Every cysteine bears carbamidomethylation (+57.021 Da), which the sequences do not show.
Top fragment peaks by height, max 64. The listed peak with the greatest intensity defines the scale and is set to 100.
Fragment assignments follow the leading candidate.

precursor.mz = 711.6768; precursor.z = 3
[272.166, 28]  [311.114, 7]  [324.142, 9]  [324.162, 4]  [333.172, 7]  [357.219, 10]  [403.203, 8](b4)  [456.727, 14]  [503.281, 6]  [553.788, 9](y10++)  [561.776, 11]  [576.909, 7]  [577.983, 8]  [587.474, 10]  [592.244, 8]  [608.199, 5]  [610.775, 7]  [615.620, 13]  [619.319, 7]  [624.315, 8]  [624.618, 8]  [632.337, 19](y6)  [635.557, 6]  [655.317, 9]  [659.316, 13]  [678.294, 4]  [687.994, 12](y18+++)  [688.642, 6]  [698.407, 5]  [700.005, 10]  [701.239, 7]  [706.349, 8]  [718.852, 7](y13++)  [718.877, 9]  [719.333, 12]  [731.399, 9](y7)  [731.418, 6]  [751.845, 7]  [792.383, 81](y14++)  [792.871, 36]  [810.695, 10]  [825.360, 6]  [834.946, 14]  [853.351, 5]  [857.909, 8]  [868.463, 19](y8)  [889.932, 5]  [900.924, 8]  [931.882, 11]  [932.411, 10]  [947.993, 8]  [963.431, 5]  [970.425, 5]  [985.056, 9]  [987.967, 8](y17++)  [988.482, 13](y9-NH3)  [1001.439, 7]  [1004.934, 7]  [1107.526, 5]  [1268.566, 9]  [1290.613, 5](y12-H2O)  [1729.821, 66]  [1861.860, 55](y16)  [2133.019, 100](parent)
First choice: ASLMFFQDSTHHVAESIGR
Conf.: very high, 99%
Other contenders: nothing close
Formula: C93H141N27O29S | Calculated mass: 2132.0109 Da | Precursor error: -1.1 ppm | Matched intensity: 40%

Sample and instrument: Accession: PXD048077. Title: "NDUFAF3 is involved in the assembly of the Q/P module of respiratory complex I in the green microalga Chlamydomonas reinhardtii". The material is from Chlamydomonas reinhardtii. Sample details: material: purified mitochondria; extract: immunoprecipitation eluate. The peptides come from proteins digested with trypsin. Spectrometer: Q Exactive.